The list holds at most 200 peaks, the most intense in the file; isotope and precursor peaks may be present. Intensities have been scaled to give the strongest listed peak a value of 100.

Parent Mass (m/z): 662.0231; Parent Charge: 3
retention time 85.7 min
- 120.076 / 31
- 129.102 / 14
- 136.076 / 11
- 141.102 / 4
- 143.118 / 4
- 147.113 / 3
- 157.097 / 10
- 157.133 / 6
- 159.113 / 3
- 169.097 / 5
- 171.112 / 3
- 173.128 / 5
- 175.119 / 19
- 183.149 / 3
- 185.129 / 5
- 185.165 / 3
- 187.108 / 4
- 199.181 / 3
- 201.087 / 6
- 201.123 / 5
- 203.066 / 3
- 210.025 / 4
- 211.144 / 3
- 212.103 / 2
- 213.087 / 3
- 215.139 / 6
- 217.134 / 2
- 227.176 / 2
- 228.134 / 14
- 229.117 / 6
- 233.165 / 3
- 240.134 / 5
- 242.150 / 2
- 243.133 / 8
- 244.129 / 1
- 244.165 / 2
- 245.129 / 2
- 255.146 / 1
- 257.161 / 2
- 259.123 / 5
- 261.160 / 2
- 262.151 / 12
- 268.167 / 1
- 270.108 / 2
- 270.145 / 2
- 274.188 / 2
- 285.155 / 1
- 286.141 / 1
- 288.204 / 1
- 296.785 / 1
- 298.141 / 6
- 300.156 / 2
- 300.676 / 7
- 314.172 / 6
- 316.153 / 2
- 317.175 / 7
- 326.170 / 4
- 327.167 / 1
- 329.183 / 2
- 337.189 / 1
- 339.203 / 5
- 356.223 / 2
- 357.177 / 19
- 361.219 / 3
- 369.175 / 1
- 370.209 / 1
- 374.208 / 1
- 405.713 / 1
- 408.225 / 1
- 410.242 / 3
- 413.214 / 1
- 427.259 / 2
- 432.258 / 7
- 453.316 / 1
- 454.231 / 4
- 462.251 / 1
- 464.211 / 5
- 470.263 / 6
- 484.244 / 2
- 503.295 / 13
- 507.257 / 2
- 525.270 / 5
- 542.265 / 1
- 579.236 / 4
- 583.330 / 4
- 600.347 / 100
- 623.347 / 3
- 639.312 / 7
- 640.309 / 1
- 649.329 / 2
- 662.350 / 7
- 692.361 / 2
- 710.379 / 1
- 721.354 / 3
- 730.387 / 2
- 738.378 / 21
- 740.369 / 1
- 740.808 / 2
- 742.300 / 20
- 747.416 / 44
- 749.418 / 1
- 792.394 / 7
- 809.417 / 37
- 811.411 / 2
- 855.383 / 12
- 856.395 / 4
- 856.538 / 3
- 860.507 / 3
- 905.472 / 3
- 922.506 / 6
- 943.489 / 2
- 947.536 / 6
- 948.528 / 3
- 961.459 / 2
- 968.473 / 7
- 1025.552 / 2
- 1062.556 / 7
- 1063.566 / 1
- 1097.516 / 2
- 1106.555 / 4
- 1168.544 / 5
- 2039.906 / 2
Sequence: DPLQANVAIDSLFPAASVR - almost certain, 99%
Elemental formula: C88H142N24O28
Monoisotopic mass: 1983.0425 Da
Precursor mass error: +2.5 ppm
Explained intensity: 59%
From protein: IPTL-CTERM protein sorting domain-containing protein (MELA_00855, A0A564ZIL9)
Protein positions: 89-107
Protein's organism: Candidatus Methylomirabilis
Observed mass: 1983.047 Da
Specificity: one end was not made by the enzyme
Fragment matches:
175.119	y_1
274.188	y_2
361.219	y_3
432.258	y_4
503.295	y_5
600.347	y_6
300.676	y_6++
747.416	y_7
374.208	y_7++
860.507	y_8
947.536	y_9
1062.556	y_10
213.087	b_2
326.170	b_3
454.231	b_4
525.270	b_5
639.312	b_6
738.378	b_7
809.417	b_8
922.506	b_9
257.161	y_2-NH3
507.257	b_5-H2O
721.354	b_7-NH3
792.394	b_8-NH3
905.472	b_9-NH3
1106.555	b_11-H2O
710.379	a_7
141.102	internal PA-CO
143.118	internal VA-CO
157.133	internal AI-CO
159.113	internal SV-CO
169.097	internal PA
171.112	internal VA
173.128	internal SL-CO
183.149	internal PL-CO
185.129	internal AI
187.108	internal SV
201.123	internal SL
203.066	internal DS
211.144	internal PL
217.134	internal FP-CO
229.117	internal ID
233.165	internal LF-CO
240.134	internal PAA
242.150	internal LQ
245.129	internal FP
261.160	internal LF
285.155	internal ANV
298.141	internal IDS-H2O
300.156	internal AID
316.153	internal IDS
327.167	internal PAAS
329.183	internal AASV
339.203	internal PLQ
410.242	internal PLQA
413.214	internal QANV
623.347	internal PLQANV
1063.566	y_10 13C

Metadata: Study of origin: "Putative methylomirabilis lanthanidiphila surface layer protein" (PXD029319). Source species: Candidatus Methylomirabilis lanthanidiphila. The sample: material: enriched S-layer patches from bioreactor enrichment culture; medium: nitrite mineral medium with methane; extract: S-layer enrichment (SDS boiling, ultracentrifugation). Peptides were generated by digestion with trypsin. These spectra were measured on Q Exactive.